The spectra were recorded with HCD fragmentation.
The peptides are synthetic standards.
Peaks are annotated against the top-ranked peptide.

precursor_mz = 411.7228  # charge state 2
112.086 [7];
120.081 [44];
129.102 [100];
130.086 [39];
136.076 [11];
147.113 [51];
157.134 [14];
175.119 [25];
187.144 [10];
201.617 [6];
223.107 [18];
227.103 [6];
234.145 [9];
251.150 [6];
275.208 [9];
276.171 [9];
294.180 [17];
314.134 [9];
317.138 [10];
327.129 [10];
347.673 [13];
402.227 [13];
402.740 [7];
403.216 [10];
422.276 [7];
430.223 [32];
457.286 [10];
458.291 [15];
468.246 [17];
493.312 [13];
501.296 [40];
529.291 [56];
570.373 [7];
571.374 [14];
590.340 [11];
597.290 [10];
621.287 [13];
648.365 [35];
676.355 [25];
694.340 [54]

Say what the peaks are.
y1 147.113
y2 234.145
y4 468.246
y5 597.290
y6 694.340
y6^2 347.673
y1-H2O 129.102
y1-NH3 130.086
internal PES 314.134
Imm-F 120.081

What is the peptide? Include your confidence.
KPESFSK
Posterior probability: 0.99
Alternative assignments: none close

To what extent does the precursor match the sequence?
The calculated m/z equals 411.7214; accordingly, the error equals +3.3 ppm.